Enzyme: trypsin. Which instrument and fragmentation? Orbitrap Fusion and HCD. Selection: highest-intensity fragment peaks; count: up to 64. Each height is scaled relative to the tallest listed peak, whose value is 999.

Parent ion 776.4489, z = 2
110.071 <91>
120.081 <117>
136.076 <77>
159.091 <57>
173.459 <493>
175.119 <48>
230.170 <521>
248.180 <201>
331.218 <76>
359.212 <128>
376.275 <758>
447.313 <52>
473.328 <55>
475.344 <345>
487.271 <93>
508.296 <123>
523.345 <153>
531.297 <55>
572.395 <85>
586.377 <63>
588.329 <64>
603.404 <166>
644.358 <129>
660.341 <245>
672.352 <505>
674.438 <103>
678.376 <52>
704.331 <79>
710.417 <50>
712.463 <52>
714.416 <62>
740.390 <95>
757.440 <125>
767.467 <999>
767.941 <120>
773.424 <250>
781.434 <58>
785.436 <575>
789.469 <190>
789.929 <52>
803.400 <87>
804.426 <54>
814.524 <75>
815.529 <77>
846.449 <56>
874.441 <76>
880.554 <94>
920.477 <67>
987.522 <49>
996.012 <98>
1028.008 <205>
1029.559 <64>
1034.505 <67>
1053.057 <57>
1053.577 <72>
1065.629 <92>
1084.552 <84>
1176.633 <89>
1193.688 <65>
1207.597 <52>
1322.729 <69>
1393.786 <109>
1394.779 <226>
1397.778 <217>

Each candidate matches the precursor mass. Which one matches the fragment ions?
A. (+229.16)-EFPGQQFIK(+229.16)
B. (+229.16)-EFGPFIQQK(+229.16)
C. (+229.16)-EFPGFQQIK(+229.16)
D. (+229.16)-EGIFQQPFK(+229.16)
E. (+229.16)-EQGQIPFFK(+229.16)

E = (+229.16)-EQGQIPFFK(+229.16). Matched fragment ions of the b and y series: 4 for A, 4 for B, 4 for C, 6 for D and 12 for E.

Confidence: very high
What each peak is: {"immonium F": 120.081, "intact tag": 230.170, "a1+": 331.218, "b1+": 359.212, "y1+": 376.275, "b2+": 487.271, "y2+": 523.345, "a4+": 644.358, "b4+": 672.352, "a5+": 757.440, "y4+": 767.467, "precursor-NH3++": 767.941, "b5+": 785.436, "y5+": 880.554, "b7+": 1029.559, "y7+": 1065.629, "b8+": 1176.633, "y8+": 1193.688}